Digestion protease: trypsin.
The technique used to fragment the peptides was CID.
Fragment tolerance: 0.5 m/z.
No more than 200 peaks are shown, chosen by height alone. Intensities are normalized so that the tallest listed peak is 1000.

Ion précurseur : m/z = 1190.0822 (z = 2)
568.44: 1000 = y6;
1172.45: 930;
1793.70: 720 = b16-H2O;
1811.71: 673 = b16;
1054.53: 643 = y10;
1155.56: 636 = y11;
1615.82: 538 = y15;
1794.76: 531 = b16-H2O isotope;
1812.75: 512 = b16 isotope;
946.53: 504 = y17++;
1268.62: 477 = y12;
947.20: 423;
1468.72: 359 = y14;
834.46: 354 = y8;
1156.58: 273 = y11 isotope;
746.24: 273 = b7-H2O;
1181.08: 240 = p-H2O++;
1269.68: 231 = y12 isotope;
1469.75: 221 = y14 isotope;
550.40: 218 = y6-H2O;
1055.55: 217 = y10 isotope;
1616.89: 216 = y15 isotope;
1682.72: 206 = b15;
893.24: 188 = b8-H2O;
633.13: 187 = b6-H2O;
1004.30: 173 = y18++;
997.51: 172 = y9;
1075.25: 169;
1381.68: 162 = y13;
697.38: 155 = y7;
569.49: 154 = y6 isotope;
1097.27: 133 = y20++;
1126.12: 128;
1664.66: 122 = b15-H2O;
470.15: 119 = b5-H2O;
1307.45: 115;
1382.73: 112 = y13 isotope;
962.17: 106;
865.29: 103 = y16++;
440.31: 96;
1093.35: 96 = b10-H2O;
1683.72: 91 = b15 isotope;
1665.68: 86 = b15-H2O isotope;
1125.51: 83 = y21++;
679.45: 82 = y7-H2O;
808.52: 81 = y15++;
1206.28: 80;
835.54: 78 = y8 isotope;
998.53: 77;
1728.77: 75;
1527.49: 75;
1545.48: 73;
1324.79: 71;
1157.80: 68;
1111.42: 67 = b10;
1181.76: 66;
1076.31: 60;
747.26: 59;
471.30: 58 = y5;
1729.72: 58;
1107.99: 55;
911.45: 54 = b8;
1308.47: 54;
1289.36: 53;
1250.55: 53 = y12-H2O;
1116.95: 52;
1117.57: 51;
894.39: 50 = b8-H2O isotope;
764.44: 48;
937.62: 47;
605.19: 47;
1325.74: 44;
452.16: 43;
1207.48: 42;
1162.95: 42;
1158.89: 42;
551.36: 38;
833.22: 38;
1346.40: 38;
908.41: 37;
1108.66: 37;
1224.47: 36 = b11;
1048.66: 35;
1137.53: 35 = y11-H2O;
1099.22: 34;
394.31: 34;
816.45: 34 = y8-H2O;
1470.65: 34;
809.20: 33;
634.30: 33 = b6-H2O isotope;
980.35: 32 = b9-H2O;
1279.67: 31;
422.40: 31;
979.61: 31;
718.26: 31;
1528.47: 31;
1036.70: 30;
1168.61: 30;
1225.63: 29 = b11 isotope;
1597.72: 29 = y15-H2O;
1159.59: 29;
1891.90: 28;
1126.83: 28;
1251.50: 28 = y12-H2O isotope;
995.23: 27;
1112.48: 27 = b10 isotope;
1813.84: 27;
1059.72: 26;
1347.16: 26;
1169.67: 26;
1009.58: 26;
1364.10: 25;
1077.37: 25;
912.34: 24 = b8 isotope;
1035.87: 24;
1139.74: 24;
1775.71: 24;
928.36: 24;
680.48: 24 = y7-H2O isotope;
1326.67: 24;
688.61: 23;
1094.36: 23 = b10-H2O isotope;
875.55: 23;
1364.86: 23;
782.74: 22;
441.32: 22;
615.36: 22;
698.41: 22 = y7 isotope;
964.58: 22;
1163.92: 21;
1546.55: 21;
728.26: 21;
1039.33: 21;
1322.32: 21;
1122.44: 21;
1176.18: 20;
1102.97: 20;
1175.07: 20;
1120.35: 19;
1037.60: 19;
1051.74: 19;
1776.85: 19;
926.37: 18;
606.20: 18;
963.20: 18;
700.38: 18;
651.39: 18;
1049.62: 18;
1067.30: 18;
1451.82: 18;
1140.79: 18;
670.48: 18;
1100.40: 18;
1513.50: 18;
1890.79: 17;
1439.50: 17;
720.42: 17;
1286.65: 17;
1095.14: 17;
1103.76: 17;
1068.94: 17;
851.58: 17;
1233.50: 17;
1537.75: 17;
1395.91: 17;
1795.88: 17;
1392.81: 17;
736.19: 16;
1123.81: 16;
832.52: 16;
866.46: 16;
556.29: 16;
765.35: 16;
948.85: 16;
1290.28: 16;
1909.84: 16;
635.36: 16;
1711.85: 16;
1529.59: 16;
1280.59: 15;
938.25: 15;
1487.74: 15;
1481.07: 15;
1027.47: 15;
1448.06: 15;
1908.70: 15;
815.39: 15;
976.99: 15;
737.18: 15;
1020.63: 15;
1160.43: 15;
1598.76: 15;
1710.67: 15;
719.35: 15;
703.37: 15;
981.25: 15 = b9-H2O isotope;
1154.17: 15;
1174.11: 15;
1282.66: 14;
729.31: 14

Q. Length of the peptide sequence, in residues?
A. 22 residues long.

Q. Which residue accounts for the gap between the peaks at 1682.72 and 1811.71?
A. Between the peaks lies a gap of 128.99, matching glutamate (E), for which the residue mass is 129.04.

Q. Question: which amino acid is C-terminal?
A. K = lysine.

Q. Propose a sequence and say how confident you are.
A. EGGEDYIFSLLTGYHEPPAGVK (99%)

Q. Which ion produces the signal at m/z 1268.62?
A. m/z 1268.62 is labelled y12, which refers to the last 12 residues (LTGYHEPPAGVK), charge 1+.

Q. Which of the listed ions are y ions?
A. y5, y6, y7, y8, y9, y10, y11, y12, y13, y14, y15, y16, y17, y18, y20 and y21.